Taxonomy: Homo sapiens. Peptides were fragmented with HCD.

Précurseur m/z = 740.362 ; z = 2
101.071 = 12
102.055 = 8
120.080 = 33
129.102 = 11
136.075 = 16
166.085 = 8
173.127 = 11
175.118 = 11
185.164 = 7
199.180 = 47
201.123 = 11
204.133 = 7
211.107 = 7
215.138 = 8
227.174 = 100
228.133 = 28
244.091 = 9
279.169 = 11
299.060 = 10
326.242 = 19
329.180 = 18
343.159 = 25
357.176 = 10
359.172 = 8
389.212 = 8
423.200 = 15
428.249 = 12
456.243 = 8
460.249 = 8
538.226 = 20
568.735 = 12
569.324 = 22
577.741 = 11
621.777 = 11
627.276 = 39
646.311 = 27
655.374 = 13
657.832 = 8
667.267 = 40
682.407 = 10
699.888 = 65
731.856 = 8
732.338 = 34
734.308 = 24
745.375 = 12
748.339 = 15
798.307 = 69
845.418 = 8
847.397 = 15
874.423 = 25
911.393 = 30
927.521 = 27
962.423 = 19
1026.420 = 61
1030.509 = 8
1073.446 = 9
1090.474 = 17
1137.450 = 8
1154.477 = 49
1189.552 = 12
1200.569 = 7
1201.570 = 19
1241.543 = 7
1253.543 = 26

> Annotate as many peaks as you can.
101.07 -> immonium Q | 102.06 -> immonium E | 175.12 -> y1 | 199.18 -> a2 | 227.17 -> b2 | 228.13 -> internal VQ | 244.09 -> internal QD | 326.24 -> b3 | 343.16 -> internal VQD | 357.18 -> internal QDI | 423.20 -> y3 | 456.24 -> internal LVQD | 538.23 -> y4 | 568.74 -> y9-18^2+ | 569.32 -> b5 | 577.74 -> y9^2+ | 627.28 -> y10^2+ | 667.27 -> y5 | 682.41 -> b6 | 734.31 -> y6-64 | 798.31 -> y6 | 847.40 -> y7-64 | 911.39 -> y7 | 962.42 -> y8-64 | 1026.42 -> y8 | 1090.47 -> y9-64 | 1137.45 -> y9-17 | 1154.48 -> y9 | 1189.55 -> y10-64 | 1253.54 -> y10

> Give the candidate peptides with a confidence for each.
1. LLVQDIMEDTM[+15.9949]R (99%)

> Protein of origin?
Macrophage colony-stimulating factor 1 (CSF1, P09603), residues 87 to 98.